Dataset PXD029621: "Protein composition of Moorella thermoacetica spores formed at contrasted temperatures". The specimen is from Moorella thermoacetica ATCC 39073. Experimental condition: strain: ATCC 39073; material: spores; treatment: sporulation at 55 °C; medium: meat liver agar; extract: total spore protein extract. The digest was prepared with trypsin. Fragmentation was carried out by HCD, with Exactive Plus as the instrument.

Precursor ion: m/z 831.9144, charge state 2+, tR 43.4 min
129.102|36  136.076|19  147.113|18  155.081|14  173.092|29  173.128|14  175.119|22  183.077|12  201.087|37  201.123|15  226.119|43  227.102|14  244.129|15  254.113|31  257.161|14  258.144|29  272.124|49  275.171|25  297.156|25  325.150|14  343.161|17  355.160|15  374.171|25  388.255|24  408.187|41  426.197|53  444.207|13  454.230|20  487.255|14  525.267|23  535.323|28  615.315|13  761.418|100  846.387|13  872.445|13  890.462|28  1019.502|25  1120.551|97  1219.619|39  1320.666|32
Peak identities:
y1+: 147.113
y2+: 275.171
y3+: 388.255
y4+: 535.323
y6+: 761.418
y7+: 890.462
y8+: 1019.502
y9+: 1120.551
y10+: 1219.619
y11+: 1320.666
b2+: 201.087
b3+: 272.124
b4+: 343.161
b5+: 444.207
y1-H2O+: 129.102
y2-H2O+: 257.161
y2-NH3+: 258.144
y7-H2O+: 872.445
b2-H2O+: 183.077
b3-H2O+: 254.113
b4-H2O+: 325.150
b5-H2O+: 426.197
b6-H2O+: 525.267
a2+: 173.092
a3+: 244.129
TV-CO internal: 173.128
TV internal: 201.123
EP internal: 227.102
PEF internal: 374.171
PEFI internal: 487.255
PEFIQ internal: 615.315
What it could be:
1. EAAATVTEEPEFIQK, very high, 99%
PTMs: none
Elemental formula: C73H115N17O27
Monoisotopic mass: 1661.8148 Da
Explained intensity: 81%
Cleavages seen: 12 of 14
From protein: Pyruvate:ferredoxin oxidoreductase (Moth_0064, Q2RMD6)
Protein positions: 624-638
Organism: Moorella thermoacetica
Measured neutral mass: 1661.814 Da
Peptide ends: one end was not made by the enzyme
Order not shown by the fragments: E1-A2, P10-E11